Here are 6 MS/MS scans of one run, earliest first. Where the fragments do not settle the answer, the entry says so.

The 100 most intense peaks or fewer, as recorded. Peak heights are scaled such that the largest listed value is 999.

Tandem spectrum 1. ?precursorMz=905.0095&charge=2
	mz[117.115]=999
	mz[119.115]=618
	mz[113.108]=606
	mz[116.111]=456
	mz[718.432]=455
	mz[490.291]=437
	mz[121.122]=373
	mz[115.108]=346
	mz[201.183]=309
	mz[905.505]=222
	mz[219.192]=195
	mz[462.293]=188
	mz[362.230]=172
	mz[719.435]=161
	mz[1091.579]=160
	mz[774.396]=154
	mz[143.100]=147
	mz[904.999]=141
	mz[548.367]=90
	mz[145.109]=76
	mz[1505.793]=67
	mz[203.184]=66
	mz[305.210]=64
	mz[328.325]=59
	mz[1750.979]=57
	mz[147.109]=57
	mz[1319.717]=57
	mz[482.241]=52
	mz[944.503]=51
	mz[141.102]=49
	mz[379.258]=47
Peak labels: 113.11 [reporter ion]; 115.11 [reporter ion]; 116.11 [reporter ion]; 117.12 [reporter ion]; 119.12 [reporter ion]; 121.12 [reporter ion]; 305.21 [intact tag]; 362.23 [b1]; 462.29 [a2]; 490.29 [b2]; 548.37 [y2]; 718.43 [y4]; 719.44 [y4 iso1]; 774.40 [b5]; 905.00 [precursor++]; 905.51 [precursor++ iso1]; 944.50 [b7]; 1091.58 [b8]; 1319.72 [y10]
First choice: (itraq8)-GQP(ox)GNIGFP(ox)GPK(itraq8)
Conf.: 0.70

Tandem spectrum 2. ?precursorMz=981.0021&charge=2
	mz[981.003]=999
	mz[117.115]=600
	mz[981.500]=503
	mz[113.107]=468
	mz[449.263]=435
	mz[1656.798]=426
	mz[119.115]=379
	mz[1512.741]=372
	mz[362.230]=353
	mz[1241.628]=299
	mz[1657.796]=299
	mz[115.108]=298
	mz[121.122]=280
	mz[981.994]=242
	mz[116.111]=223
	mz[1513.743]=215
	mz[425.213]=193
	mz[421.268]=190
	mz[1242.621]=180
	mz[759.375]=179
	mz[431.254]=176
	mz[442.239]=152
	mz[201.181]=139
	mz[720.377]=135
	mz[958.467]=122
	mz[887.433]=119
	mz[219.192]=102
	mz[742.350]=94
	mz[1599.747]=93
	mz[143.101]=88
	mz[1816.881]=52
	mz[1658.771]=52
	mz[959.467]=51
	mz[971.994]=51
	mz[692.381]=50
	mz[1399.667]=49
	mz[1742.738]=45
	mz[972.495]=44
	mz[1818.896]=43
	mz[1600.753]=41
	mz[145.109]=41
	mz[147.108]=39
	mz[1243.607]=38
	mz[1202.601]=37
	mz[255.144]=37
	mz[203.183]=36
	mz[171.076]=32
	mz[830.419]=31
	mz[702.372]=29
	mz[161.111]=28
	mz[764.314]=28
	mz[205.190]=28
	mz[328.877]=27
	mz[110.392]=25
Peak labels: 113.11 [reporter ion]; 115.11 [reporter ion]; 116.11 [reporter ion]; 117.12 [reporter ion]; 119.12 [reporter ion]; 121.12 [reporter ion]; 171.08 [int(P(ox)G)]; 255.14 [y2-NH3]; 362.23 [b1]; 421.27 [a2]; 425.21 [y4-NH3]; 431.25 [b2-H2O]; 442.24 [y4]; 449.26 [b2]; 692.38 [a5]; 702.37 [b5-H2O]; 720.38 [b5]; 742.35 [y7-NH3]; 759.38 [y7]; 830.42 [y8]; 887.43 [y9]; 958.47 [y10]; 959.47 [y10 iso1]; 971.99 [precursor-H2O++]; 972.50 [precursor-H2O++ iso1]; 981.00 [precursor++]; 981.50 [precursor++ iso1]; 981.99 [precursor++ iso2]; 1241.63 [y13]; 1242.62 [y13 iso1]; 1399.67 [y15]; 1512.74 [y16]; 1513.74 [y16 iso1]; 1599.75 [y17]; 1600.75 [y17 iso1]
First choice: (itraq8)-GSP(ox)GTP(ox)GIAGAP(ox)GFP(ox)GPR
Conf.: 0.40

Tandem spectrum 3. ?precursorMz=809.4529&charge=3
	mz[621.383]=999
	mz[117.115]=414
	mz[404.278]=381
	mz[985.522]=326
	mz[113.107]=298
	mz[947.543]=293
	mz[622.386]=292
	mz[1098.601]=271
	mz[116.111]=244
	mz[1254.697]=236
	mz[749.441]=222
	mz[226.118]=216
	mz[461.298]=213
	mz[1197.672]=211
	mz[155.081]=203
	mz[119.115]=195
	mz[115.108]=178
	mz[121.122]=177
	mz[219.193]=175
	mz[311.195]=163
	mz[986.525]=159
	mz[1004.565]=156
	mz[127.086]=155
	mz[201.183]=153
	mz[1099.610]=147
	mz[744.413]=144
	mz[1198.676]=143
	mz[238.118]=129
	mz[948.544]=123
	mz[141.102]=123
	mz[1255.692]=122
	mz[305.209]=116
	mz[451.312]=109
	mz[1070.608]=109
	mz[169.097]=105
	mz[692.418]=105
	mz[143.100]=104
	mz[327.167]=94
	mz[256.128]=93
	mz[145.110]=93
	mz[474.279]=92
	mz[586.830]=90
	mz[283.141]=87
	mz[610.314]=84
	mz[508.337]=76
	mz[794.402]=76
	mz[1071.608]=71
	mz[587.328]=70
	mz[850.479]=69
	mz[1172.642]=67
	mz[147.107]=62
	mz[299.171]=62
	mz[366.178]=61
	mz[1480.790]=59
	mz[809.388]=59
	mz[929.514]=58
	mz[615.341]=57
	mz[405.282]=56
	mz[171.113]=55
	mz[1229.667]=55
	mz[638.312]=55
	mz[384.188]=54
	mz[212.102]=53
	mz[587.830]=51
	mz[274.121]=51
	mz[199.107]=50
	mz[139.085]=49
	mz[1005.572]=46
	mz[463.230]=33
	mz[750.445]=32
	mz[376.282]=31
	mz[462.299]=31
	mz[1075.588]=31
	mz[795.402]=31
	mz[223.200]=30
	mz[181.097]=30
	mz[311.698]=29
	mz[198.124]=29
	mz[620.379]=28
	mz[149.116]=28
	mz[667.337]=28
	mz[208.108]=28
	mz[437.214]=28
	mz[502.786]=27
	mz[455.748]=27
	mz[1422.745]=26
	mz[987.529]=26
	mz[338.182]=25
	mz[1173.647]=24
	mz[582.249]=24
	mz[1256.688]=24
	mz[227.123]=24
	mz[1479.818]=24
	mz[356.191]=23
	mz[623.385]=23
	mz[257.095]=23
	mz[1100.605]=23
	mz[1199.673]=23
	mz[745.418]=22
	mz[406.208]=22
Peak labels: 113.11 [reporter ion]; 115.11 [reporter ion]; 116.11 [reporter ion]; 117.12 [reporter ion]; 119.12 [reporter ion]; 121.12 [reporter ion]; 127.09 [int(GP-CO)]; 141.10 [int(PA-CO)]; 155.08 [int(GP)]; 169.10 [int(PA)]; 171.11 [int(GI)]; 181.10 [int(PT-H2O)]; 199.11 [int(PT)]; 226.12 [int(GPA)]; 227.12 [int(GPA) iso1]; 238.12 [int(GPT-H2O)]; 256.13 [int(GPT)]; 283.14 [int(GPAG)]; 305.21 [intact tag]; 311.20 [y3++]; 311.70 [y3++ iso1]; 376.28 [a1]; 404.28 [b1]; 405.28 [b1 iso1]; 451.31 [y1]; 461.30 [b2]; 462.30 [b2 iso1]; 474.28 [y7++]; 502.79 [y8++]; 508.34 [y2]; 586.83 [y10++]; 587.33 [y10++ iso1]; 587.83 [y10++ iso2]; 615.34 [y11++]; 621.38 [y3]; 622.39 [y3 iso1]; 623.39 [y3 iso2]; 692.42 [y4]; 744.41 [b5]; 745.42 [b5 iso1]; 749.44 [y5]; 750.45 [y5 iso1]; 850.48 [y6]; 929.51 [y7-H2O]; 947.54 [y7]; 948.54 [y7 iso1]; 985.52 [b8]; 986.53 [b8 iso1]; 987.53 [b8 iso2]; 1004.57 [y8]; 1005.57 [y8 iso1]; 1070.61 [a9]; 1071.61 [a9 iso1]; 1075.59 [y9]; 1098.60 [b9]; 1099.61 [b9 iso1]; 1100.61 [b9 iso2]; 1172.64 [y10]; 1173.65 [y10 iso1]; 1197.67 [b10]; 1198.68 [b10 iso1]; 1199.67 [b10 iso2]; 1229.67 [y11]; 1254.70 [b11]; 1255.69 [b11 iso1]; 1256.69 [b11 iso2]; 1479.82 [b14]
First choice: (itraq8)-VGP(ox)P(ox)GPSGIVGPAGPTGAP(ox)GK(itraq8)
Conf.: 0.70

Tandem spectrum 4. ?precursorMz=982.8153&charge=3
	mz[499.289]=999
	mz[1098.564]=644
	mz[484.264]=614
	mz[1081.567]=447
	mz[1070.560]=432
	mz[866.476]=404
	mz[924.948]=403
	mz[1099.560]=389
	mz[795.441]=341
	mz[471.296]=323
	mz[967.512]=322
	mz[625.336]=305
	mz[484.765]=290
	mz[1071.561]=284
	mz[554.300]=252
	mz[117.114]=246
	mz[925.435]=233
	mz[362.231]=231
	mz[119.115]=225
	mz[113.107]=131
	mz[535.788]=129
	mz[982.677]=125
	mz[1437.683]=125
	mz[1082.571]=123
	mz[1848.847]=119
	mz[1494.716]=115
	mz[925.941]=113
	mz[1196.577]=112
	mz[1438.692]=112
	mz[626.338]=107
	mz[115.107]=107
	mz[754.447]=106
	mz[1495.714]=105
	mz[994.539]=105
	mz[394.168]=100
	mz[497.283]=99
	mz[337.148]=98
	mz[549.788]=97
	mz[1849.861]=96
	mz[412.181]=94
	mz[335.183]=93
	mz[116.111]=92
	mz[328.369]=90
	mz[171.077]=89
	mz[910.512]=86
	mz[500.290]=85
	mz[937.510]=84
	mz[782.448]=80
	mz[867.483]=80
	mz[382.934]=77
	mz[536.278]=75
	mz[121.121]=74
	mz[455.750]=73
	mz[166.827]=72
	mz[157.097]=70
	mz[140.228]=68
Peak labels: 113.11 [reporter ion]; 115.11 [reporter ion]; 116.11 [reporter ion]; 117.11 [reporter ion]; 119.12 [reporter ion]; 121.12 [reporter ion]; 171.08 [int(P(ox)G)]; 335.18 [b4++]; 362.23 [b1]; 412.18 [int(P(ox)GPSG)]; 455.75 [b6++]; 471.30 [a2]; 484.26 [b7++]; 484.77 [b7++ iso1]; 497.28 [y5]; 499.29 [b2]; 500.29 [b2 iso1]; 549.79 [b8++]; 554.30 [y6]; 625.34 [y7]; 626.34 [y7 iso1]; 754.45 [a5]; 782.45 [b5]; 795.44 [y9]; 866.48 [y10]; 867.48 [y10 iso1]; 910.51 [b6]; 924.95 [y22++]; 937.51 [y11]; 967.51 [b7]; 994.54 [y12]; 1070.56 [a8]; 1071.56 [a8 iso1]; 1081.57 [y13]; 1082.57 [y13 iso1]; 1098.56 [b8]; 1099.56 [b8 iso1]; 1196.58 [y14]; 1437.68 [y17]; 1438.69 [y17 iso1]; 1494.72 [y18]; 1495.71 [y18 iso1]; 1848.85 [y22]; 1849.86 [y22 iso1]
First choice: (itraq8)-GHP(ox)GLQGMP(ox)GPSGPSGDSGAAGIAGPAGPR
Conf.: 0.65

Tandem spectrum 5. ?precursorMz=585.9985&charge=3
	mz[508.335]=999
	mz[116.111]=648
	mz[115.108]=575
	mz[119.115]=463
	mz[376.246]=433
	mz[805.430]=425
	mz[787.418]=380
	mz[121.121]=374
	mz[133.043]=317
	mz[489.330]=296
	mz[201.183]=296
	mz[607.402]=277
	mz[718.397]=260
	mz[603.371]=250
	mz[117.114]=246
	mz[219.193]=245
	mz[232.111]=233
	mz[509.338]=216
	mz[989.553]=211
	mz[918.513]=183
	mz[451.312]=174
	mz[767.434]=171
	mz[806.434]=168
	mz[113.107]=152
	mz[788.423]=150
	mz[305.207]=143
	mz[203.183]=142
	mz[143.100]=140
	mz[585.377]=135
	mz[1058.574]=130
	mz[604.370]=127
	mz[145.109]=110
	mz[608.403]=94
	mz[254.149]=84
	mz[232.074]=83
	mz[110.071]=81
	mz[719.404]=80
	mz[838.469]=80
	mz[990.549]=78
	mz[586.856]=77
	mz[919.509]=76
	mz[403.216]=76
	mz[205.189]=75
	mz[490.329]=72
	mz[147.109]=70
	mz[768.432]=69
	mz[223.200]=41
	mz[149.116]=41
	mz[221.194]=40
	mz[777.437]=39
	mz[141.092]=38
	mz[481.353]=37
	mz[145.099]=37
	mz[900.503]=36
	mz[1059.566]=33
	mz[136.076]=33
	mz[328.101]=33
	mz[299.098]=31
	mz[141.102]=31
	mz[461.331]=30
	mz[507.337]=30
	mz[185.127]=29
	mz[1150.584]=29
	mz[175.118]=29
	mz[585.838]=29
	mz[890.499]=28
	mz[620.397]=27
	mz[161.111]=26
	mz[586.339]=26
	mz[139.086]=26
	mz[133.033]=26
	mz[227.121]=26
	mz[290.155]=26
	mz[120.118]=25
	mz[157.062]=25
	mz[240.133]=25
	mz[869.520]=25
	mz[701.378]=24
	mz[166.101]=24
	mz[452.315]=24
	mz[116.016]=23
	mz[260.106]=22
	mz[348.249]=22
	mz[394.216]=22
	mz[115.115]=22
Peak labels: 113.11 [reporter ion]; 115.11 [reporter ion]; 115.12 [reporter ion]; 116.11 [reporter ion]; 117.11 [reporter ion]; 119.12 [reporter ion]; 120.12 [reporter ion]; 121.12 [reporter ion]; 133.04 [immonium C(cam)]; 185.13 [int(LA)]; 232.07 [int(AC(cam))]; 232.11 [int(C(cam)V-CO)]; 260.11 [int(C(cam)V)]; 348.25 [a1]; 376.25 [b1]; 451.31 [y1]; 452.32 [y1 iso1]; 461.33 [a2]; 489.33 [b2]; 490.33 [b2 iso1]; 508.34 [y2]; 509.34 [y2 iso1]; 603.37 [b3]; 604.37 [b3 iso1]; 607.40 [y3]; 608.40 [y3 iso1]; 701.38 [b4-NH3]; 718.40 [b4]; 719.40 [b4 iso1]; 767.43 [y4]; 768.43 [y4 iso1]; 777.44 [a5]; 787.42 [b5-H2O]; 788.42 [b5-H2O iso1]; 805.43 [b5]; 806.43 [b5 iso1]; 838.47 [y5]; 900.50 [b6-H2O]; 918.51 [b6]; 919.51 [b6 iso1]; 989.55 [b7]; 990.55 [b7 iso1]
First choice: (itraq8)-ALNN(deam)SLAC(cam)VGK(itraq8)
Conf.: 0.98
Chemical formula: C61[13C]14H130N20[15N]2O23S | Precursor error: -4.2 ppm

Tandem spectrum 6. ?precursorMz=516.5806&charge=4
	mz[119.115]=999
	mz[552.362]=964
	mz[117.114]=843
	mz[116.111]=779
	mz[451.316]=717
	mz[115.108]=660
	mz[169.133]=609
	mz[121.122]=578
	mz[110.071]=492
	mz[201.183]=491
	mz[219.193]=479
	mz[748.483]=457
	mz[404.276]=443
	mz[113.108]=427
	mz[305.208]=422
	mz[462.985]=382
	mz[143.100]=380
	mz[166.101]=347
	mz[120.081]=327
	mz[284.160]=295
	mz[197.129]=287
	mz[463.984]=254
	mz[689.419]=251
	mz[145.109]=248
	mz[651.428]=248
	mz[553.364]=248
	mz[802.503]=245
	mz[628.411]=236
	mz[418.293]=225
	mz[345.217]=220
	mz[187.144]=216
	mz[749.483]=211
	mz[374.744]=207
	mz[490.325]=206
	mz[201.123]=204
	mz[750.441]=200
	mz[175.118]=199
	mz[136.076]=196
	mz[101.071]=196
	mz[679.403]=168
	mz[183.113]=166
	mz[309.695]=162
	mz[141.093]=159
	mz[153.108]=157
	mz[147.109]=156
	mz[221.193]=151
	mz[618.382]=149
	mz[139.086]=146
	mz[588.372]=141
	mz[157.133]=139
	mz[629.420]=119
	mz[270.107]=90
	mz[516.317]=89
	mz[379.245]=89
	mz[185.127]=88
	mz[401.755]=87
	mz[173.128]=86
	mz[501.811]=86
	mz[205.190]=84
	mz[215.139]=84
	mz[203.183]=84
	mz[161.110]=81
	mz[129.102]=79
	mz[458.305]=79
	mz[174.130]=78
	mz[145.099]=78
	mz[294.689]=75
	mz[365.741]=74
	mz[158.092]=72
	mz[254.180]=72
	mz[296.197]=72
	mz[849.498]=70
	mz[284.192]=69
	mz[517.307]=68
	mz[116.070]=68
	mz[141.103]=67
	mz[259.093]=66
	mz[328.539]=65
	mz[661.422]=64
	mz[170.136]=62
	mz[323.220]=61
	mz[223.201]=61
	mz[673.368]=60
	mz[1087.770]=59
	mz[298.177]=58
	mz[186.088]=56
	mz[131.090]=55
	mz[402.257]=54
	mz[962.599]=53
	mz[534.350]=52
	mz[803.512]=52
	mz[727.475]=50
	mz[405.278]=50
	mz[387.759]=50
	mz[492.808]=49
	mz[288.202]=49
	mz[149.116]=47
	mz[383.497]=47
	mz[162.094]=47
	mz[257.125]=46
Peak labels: 101.07 [immonium Q]; 113.11 [reporter ion]; 115.11 [reporter ion]; 116.11 [reporter ion]; 117.11 [reporter ion]; 119.12 [reporter ion]; 121.12 [reporter ion]; 257.13 [int(GQA)]; 305.21 [intact tag]; 309.70 [b3++]; 345.22 [b4++]; 365.74 [y4-H2O++]; 374.74 [y4++]; 401.76 [b5++]; 402.26 [b5++ iso1]; 451.32 [y1]; 490.33 [b2]; 492.81 [b7-H2O++]; 501.81 [b7++]; 534.35 [y2-H2O]; 552.36 [y2]; 553.36 [y2 iso1]; 618.38 [b3]; 651.43 [y3]; 661.42 [a4]; 689.42 [b4]; 748.48 [y4]; 749.48 [y4 iso1]; 802.50 [b5]; 803.51 [b5 iso1]
First choice: K(itraq8)GQALVTLSLPVTK(itraq8)
Conf.: 0.90
Alternative assignments: (itraq8)-KGQALVTLSLPVTK(itraq8) (0.10)
Chemical formula: C80[13C]14H167N23[15N]2O25 | Precursor error: -2.1 ppm

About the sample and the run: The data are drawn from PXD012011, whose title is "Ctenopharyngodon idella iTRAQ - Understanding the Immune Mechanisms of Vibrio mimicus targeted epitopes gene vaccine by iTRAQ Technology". The sample was prepared from Ctenopharyngodon idella. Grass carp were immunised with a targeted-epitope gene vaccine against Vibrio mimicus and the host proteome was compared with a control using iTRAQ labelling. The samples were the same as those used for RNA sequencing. Protein cleavage by trypsin. The mass spectrometer was Q Exactive.